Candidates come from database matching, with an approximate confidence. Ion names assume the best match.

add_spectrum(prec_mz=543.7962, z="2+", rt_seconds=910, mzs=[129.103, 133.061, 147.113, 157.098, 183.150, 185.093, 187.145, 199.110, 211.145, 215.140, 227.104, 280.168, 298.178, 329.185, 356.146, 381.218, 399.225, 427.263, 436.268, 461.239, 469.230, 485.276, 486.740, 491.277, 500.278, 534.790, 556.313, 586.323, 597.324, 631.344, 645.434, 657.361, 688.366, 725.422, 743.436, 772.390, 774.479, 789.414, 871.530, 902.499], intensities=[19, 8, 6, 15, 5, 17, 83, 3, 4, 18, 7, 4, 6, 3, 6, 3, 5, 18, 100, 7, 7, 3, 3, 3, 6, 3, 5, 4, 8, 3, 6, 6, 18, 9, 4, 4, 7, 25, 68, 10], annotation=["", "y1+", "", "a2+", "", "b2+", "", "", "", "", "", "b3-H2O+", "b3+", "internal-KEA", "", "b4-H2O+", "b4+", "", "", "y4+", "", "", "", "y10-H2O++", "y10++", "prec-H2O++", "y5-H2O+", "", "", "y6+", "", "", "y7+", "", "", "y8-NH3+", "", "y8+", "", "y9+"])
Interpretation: SPLTGGIKEAN [very high, 99%]
Molecular formula: C46H79N13O17; Mass error: +5.7 ppm; Explained intensity: 27%; Cleavages seen: 7 of 10; Measured neutral mass: 1085.578 Da; Cleavage: one end was not made by the enzyme

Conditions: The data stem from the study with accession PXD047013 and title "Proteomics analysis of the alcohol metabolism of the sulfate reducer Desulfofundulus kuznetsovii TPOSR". The sample material stems from Desulfofundulus sp. TPOSR. Cell pellets sonicated in Tris-HCl, reduced (DTT), denatured (urea), alkylated (acrylamide), protein aggregation capture on magnetic beads, trypsin digestion, C8 cleanup; nanoLC C18 50 min gradient, Orbitrap Exploris 480 MS/MS, label-free quantification. Recorded for this sample: strain: TPOSR (DSM 110707); genome: GCF_011393055.1; material: cells; treatment: methanol (20 mM) as electron donor; time: mid-exponential phase. Proteins were proteolysed with trypsin. MS2 spectra: HCD, acquired on Orbitrap Exploris 480.